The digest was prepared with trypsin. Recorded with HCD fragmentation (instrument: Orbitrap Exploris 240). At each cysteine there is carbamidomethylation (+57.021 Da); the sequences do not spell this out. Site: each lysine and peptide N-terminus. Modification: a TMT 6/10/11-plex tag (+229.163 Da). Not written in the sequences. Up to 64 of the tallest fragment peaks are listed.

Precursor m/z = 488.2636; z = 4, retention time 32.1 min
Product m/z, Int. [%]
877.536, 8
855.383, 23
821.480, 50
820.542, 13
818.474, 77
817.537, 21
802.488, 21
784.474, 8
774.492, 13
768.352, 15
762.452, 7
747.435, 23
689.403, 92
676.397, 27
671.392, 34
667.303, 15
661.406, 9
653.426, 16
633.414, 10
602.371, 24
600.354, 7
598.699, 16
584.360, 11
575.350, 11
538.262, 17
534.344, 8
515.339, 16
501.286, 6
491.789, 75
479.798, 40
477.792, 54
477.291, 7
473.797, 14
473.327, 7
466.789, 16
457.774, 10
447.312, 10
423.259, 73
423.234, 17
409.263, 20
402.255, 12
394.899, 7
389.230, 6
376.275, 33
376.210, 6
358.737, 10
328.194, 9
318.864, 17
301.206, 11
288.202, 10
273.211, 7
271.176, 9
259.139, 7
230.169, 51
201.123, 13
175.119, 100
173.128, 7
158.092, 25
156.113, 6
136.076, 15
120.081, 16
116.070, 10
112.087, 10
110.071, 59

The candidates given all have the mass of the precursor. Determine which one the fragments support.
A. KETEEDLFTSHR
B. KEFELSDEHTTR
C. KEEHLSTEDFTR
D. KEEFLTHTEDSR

Answer: C (KEEHLSTEDFTR). Ion matches (b and y): 3 for A, 2 for B, 11 for C and 3 for D.

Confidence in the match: 0.99
Ions assigned: 110.071 = imm H; 112.087 = imm R-NH3; 120.081 = imm F; 158.092 = y1-NH3; 175.119 = y1; 230.169 = whole tag; 259.139 = y2-NH3; 328.194 = b4^3; 358.737 = b2^2; 394.899 = b6^3; 423.234 = y3; 423.259 = b3^2; 491.789 = b4^2; 538.262 = y4; 667.303 = y5; 768.352 = y6; 855.383 = y7
Probable second peptide in the scan: ATLSSIR (2+), giving 288.202 = y2; 402.255 = b2; 515.339 = b3; 575.350 = y5; 602.371 = b4; 676.397 = y6; 689.403 = b5; 802.488 = b6